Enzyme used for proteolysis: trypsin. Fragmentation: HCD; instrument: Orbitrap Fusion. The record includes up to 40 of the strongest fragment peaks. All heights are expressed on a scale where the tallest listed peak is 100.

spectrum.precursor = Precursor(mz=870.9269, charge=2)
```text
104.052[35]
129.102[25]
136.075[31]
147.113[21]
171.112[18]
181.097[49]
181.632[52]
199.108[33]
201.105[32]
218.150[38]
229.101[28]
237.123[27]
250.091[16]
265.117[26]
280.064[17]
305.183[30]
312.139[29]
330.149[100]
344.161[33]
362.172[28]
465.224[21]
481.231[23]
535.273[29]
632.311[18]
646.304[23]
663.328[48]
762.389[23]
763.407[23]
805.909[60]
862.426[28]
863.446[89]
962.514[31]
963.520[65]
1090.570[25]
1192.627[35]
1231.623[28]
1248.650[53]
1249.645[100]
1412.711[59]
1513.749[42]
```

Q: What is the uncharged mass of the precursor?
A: In daltons, 1739.839, from (m/z − 1.00728) × 2.

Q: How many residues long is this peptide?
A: It contains 16 residues.

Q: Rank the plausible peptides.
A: MPTYGTQVTVQTESAK [almost certain]

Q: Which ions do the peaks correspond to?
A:
* 104.05 = immonium M
* 129.10 = y1-18
* 136.08 = immonium Y
* 147.11 = y1
* 171.11 = int PT-28
* 181.10 = int PT-18
* 199.11 = int PT
* 201.11 = a2
* 218.15 = y2
* 229.10 = b2
* 237.12 = int TY-28
* 265.12 = int TY
* 305.18 = y3
* 312.14 = b3-18
* 330.15 = b3
* 344.16 = int PTY-18
* 362.17 = int PTY
* 535.27 = y5
* 646.30 = y6-17
* 663.33 = y6
* 862.43 = precursor-17^2+
* 863.45 = y8
* 962.51 = y9
* 1090.57 = y10
* 1231.62 = y12-17
* 1248.65 = y12

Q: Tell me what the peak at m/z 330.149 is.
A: The ion b3 gives the peak at m/z 330.149; it corresponds to the first 3 residues (MPT), charge 1+.

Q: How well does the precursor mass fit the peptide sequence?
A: Error in ppm: -0.4 (calculated m/z 870.9273).

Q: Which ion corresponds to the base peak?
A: m/z: 330.149 | Ion: b3 | Description: the first 3 residues (MPT), charge 1+

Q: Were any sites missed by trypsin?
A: It has none.